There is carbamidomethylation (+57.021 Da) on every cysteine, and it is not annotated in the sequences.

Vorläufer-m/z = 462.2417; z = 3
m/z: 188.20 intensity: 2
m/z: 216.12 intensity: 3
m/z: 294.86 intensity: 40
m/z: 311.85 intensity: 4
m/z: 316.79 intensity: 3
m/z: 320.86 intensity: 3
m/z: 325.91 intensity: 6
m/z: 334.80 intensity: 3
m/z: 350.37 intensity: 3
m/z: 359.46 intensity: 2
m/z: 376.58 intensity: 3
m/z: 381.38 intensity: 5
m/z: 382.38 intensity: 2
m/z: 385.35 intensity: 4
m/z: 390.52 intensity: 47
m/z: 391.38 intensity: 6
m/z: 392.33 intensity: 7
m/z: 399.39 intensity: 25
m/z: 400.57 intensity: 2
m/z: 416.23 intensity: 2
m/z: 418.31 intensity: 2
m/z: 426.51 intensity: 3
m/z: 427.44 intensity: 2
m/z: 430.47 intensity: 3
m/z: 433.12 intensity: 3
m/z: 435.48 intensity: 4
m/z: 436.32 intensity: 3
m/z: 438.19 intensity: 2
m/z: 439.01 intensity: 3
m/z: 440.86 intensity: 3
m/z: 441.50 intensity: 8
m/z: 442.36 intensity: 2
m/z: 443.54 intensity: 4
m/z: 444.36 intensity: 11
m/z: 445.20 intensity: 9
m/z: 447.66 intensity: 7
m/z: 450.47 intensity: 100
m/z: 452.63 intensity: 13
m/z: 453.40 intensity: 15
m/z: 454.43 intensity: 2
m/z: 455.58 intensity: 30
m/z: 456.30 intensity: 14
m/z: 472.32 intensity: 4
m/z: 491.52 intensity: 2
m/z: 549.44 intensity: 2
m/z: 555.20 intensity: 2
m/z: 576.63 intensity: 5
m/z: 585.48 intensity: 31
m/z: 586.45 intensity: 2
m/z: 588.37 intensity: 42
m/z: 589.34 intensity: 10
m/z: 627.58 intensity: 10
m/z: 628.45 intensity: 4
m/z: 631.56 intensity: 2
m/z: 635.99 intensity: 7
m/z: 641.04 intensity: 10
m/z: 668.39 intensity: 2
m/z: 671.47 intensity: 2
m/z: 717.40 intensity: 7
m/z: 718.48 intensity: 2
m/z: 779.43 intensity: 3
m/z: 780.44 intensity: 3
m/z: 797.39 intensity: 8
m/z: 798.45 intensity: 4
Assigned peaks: y4 392.33 | y6 588.37 | y6^2 294.86 | y7 717.40 | y11^2 585.48 | y12^2 635.99 | b2 216.12 | b6 668.39 | b6^2 334.80 | b7 797.39 | b7^2 399.39 | b7-H2O^2 or y11^3 390.52 | p-H2O^3 456.30 | y6 M+1 589.34 | y7 M+1 718.48 | b7 M+1 798.45
Possible identities:
1. NTTHTLEPVSSAK | very strong
PTMs: none
Elemental formula: C58H97N17O22
Monoisotopic mass: 1383.6994 Da
Mass error: +2.8 ppm
Order not shown by the fragments: T3-L6, P8-V9, S10-K13

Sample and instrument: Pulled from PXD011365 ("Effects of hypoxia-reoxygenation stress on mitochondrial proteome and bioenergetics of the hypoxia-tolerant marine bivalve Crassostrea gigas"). Species: Magallana gigas. The sample: material: gill mitochondria; extract: phosphoprotein-enriched mitochondrial proteins. Protease: trypsin. Fragment m/z values are accurate only to about 0.5.